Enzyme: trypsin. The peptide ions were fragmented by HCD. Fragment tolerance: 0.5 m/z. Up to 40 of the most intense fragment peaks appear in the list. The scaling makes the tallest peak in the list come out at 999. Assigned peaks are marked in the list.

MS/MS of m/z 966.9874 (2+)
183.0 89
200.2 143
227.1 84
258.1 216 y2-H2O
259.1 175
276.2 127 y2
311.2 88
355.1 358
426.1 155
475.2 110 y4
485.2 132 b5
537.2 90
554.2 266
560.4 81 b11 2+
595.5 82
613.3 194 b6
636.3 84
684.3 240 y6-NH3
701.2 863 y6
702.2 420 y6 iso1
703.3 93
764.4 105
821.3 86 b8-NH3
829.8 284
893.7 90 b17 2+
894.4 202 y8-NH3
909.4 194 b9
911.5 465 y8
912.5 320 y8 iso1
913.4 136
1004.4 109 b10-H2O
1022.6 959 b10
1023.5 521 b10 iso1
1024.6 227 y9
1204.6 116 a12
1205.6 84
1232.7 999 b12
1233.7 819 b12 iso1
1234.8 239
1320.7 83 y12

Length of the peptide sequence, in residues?
18 residues long.

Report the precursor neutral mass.
Mass (neutral) 1931.960 Da, computed as (m/z − 1.00728) × 2.

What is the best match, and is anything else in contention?
KGSPDQPQALPLPEQAQE [very high]

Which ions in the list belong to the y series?
y2, y4, y6, y8, y9 and y12.

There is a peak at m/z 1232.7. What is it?
m/z 1232.7 corresponds to b12, i.e. the first 12 residues (KGSPDQPQALPL), charge 1+.

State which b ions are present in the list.
b5, b6, b9, b10, b11, b12 and b17.

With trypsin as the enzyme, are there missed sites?
Missed cleavages: 1; C-terminal to K1.